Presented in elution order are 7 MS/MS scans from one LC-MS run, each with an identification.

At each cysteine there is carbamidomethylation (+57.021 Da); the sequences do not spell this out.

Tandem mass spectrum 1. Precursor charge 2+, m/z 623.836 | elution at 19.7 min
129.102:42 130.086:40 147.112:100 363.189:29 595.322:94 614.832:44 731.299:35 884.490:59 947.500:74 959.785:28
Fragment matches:
129.102,y1-H2O+
130.086,y1-NH3+
147.112,y1+
363.189,y3+
595.322,y9++
614.832,prec-H2O++
884.490,b7+
947.500,y8+
Hits:
- GK(+114.04)DKVEISEK (0.85)
Bonds covered: 4 of 9

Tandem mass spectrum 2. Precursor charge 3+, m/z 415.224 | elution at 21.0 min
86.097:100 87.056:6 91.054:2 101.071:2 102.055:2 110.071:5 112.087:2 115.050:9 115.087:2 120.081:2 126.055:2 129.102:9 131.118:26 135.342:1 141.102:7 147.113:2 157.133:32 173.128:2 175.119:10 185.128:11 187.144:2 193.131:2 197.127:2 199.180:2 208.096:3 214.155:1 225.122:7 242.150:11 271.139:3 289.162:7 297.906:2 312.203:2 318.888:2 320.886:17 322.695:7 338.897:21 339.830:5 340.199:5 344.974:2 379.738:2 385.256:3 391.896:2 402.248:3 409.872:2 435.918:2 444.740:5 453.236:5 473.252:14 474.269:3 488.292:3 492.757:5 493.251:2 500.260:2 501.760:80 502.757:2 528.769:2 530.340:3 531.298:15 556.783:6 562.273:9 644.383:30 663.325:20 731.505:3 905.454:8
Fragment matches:
86.097,immonium L/I
101.071,immonium Q
112.087,immonium R-NH3
175.119,y1+
214.155,a2+
225.122,b2-NH3+
242.150,b2+
312.203,internal PK(+114.04)-CO
340.199,internal PK(+114.04)
402.248,y3+
453.236,y6++
492.757,y7-H2O++
493.251,y7-NH3++
501.760,y7++
556.783,y8-H2O++
562.273,y4+
663.325,y5+
905.454,y6+
Hits:
- IQPK(+114.04)TCQVR (0.99)
Bonds covered: 6 of 8

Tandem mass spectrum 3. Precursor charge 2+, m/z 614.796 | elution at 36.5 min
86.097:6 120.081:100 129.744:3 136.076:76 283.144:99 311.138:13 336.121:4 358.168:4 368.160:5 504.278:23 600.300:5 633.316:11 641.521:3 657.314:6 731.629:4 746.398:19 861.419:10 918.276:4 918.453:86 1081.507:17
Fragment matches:
86.097,immonium L/I
120.081,immonium F
136.076,immonium Y
283.144,a2+
311.138,b2+
358.168,internal K(+114.04)D
368.160,b3+
504.278,y3+
600.300,internal DLEK(+114.04)
633.316,y4+
746.398,y5+
861.419,y6+
918.453,y7+
1081.507,y8+
Hits:
- FYGDLEK(+114.04)DK (0.90)
- FYGDLEKDK(+114.04) (0.10)
Bonds covered: 6 of 8

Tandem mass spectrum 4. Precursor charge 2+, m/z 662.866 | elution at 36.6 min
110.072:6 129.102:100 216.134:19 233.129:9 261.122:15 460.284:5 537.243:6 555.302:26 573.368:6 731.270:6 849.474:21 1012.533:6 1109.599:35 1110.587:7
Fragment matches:
129.102,y1-H2O+
216.134,b2+
233.129,internal PY-CO
261.122,internal PY
460.284,y3+
555.302,y8++
573.368,y4+
849.474,y6+
1012.533,y7+
1109.599,y8+
Hits:
- SKPYFELK(+114.04)AK (0.98)
Bonds covered: 5 of 9

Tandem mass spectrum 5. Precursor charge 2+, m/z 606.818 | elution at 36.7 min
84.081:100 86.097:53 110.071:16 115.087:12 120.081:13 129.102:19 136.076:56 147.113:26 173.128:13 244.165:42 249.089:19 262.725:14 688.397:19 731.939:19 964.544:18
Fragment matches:
84.081,immonium K-NH3
86.097,immonium L/I
129.102,y1-H2O+
136.076,immonium Y
147.113,y1+
249.089,b2+
688.397,y5+
964.544,y7+
Hits:
- M(+15.99)TYIK(+114.04)ELGK (0.90)
Bonds covered: 3 of 8

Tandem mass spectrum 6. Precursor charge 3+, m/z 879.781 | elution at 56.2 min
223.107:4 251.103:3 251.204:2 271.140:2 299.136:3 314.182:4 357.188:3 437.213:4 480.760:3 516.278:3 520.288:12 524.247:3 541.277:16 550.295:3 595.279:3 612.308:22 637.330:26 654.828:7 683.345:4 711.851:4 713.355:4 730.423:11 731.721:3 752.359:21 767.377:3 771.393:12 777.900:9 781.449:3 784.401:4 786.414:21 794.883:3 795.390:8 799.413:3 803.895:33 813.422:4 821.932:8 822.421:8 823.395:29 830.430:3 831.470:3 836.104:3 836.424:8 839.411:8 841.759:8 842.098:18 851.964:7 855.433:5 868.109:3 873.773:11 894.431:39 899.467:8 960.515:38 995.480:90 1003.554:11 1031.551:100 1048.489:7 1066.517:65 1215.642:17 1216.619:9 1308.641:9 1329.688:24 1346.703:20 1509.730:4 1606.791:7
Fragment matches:
223.107,a2+
251.103,b2+
299.136,internal PSN
314.182,internal K(+114.04)A
357.188,internal NK(+114.04)
437.213,y3+
480.760,b8++
516.278,b9++
520.288,b4+
541.277,internal PSNK(+114.04)
550.295,y4+
612.308,internal PSNK(+114.04)A
637.330,y5+
654.828,y11++
711.851,y12++
713.355,internal PSNK(+114.04)AT
730.423,b6+
752.359,y6+
777.900,b13-NH3++
786.414,b13++
794.883,y14-H2O++
795.390,y14-NH3++
803.895,y14++
813.422,b14-NH3++
821.932,b14++
823.395,y7+
831.470,b7+
839.411,y15++
873.773,prec-H2O+++
894.431,y8+
899.467,b16-NH3++
960.515,b8+
995.480,y9+
1003.554,a9+
1031.551,b9+
1066.517,y10+
1215.642,b11+
1308.641,y11+
1329.688,b12+
1509.730,y13+
1606.791,y14+
Hits:
- SYLRPITEAPSNK(+114.04)ATAADSLFDR (0.99)
Bonds covered: 17 of 22

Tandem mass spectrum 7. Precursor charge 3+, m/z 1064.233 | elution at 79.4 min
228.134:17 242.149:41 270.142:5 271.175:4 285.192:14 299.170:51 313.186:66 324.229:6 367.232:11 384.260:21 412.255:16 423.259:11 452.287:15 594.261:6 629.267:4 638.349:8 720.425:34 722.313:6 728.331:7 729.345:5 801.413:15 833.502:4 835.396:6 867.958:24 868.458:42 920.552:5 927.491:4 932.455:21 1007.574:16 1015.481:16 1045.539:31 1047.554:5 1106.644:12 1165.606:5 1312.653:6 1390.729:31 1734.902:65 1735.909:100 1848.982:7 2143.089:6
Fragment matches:
228.134,internal GAV
242.149,b3+
285.192,a4+
299.170,internal IQG
313.186,b4+
324.229,internal PLI
384.260,a5+
412.255,b5+
423.259,y3+
452.287,internal PLIQ
629.267,internal PCEK(+114.04)
638.349,internal PLIQGE
720.425,y6+
867.958,y14++
868.458,y14++ isotope
920.552,b10+
1007.574,y9+
1106.644,y10+
1734.902,y14+
1735.909,y14+ isotope
Hits:
- AIGAVPLIQGEYMIPCEK(+114.04)VSSLPTVYLK (0.90)
Bonds covered: 9 of 27

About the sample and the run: The sample comes from Mus musculus. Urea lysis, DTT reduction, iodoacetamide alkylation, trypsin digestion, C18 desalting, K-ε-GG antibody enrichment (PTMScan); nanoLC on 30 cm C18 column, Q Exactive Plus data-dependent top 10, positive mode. Sample details: material: macrophages; treatment: vehicle (PBS); extract: K-ε-GG ubiquitin remnant peptide enrichment. The protease used was trypsin. The data were collected using HCD fragmentation.